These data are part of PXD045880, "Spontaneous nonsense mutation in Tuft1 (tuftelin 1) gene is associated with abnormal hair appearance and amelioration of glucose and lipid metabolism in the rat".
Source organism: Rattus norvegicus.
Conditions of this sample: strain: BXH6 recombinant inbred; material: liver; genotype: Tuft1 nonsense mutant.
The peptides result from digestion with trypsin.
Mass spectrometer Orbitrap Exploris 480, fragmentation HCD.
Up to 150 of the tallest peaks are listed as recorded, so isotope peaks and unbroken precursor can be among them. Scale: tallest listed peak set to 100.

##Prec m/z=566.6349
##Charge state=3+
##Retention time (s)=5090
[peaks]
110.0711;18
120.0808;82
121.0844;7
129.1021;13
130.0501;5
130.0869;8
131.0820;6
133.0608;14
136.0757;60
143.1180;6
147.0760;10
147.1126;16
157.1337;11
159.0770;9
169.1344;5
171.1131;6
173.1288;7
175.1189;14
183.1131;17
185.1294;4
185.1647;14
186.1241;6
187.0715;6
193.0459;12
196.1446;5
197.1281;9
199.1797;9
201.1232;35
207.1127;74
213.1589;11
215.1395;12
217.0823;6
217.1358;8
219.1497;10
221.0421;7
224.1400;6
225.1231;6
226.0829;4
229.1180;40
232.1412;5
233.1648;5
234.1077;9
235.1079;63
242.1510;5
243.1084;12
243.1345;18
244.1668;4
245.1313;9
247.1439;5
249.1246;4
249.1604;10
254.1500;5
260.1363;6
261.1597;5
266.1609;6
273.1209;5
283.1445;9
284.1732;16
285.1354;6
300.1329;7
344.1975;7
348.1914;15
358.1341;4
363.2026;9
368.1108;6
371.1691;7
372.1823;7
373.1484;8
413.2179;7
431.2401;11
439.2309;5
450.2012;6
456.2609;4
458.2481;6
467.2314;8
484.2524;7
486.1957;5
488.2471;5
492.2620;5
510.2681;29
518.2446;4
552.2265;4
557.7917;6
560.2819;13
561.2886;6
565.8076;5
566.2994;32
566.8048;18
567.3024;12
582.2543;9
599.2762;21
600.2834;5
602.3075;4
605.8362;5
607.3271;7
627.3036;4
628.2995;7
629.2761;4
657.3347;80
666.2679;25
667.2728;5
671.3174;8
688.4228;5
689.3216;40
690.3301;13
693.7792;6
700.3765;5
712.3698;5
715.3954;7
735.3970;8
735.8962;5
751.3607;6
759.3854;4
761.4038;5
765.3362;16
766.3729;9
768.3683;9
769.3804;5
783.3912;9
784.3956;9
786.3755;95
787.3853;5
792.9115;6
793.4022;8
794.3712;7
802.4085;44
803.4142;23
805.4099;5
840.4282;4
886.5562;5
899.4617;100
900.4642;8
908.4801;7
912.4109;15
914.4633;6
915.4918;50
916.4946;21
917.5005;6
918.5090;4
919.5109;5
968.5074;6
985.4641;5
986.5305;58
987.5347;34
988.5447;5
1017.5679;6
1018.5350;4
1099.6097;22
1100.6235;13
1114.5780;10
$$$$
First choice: LDAGNQLALIEEFHK
Posterior probability: 0.99
Modified residues: none
Mass error: +2.6 ppm
Cleavages seen: 11 of 14
Order not shown by the fragments: A3-Q6
Peak labels: 120.0808: imm. F | 986.5305: y8 | 915.4918: y7 | 802.4085: y6 | 229.1180: b2 | 689.3216: y5 | 201.1232: a2 | 987.5347: y8 isotope | 803.4142: y6 isotope | 1099.6097: y9 | 599.2762: b6 | 916.4946: y7 isotope | 110.0711: imm. H | 147.1126: y1 | 284.1732: y2 | 129.1021: y1-H2O | 560.2819: y4 | 690.3301: y5 isotope | 243.1084: internal AGN | 431.2401: y3 | 766.3729: b8-NH3 | 784.3956: y6-H2O | 783.3912: b8 | 582.2543: b6-NH3 | 130.0869: y1-NH3 | 671.3174: y5-H2O | 735.3970: y13++ | 371.1691: internal AGNQ | 121.0844: imm. F isotope | 792.9115: y14++ | 917.5005: y7 2nd isotope | 458.2481: y7++ | 968.5074: y8-H2O | 266.1609: y2-H2O | 561.2886: y4 isotope | 605.8362: y10-NH3++ | 712.3698: b7 | 600.2834: b6 isotope | 735.8962: y13++ isotope | 988.5447: y8 2nd isotope | 358.1341: internal DAGN | 918.5090: y7 3rd isotope